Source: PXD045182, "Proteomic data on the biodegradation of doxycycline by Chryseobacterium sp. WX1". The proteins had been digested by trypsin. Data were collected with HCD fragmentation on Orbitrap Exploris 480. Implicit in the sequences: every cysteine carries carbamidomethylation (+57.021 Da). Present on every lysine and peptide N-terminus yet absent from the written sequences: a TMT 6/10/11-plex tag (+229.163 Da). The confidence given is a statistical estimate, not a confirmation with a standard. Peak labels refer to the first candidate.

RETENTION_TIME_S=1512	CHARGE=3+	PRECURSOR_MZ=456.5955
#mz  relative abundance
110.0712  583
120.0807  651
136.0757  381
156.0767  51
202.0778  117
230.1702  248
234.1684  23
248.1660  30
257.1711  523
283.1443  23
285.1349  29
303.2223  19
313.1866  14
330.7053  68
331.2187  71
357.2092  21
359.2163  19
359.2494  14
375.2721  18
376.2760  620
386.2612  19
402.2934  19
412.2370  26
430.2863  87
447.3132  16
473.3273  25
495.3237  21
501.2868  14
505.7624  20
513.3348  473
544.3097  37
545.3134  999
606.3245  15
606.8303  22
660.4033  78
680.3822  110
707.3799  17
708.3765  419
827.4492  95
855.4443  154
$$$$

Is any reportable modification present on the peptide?
Nope.

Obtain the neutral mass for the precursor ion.
A neutral mass of 1366.765 Da follows from (m/z − 1.00728) × 3.

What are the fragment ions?
y_1 +K 376.2760; y_2 +H 513.3348; y_2++ 257.1711; y_3 +F 660.4033; y_3++ 330.7053; y_4++ +Y 412.2370; b_1 +T 331.2187; b_2 +V 430.2863; b_3 +D 545.3134; b_4 +Y 708.3765; b_5 +F 855.4443; y_1-NH3 359.2494; y_2-H2O 495.3237; a_1 303.2223; a_2 402.2934; a_4 680.3822; a_5 827.4492; int. FH 285.1349; immonium H 110.0712; immonium F 120.0807; immonium Y 136.0757; cleaved tag 230.1702

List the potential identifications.
1. TVDYFHK (99%)

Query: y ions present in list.
y1, y2, y3 and y4.

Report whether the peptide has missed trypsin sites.
Missed sites: 0.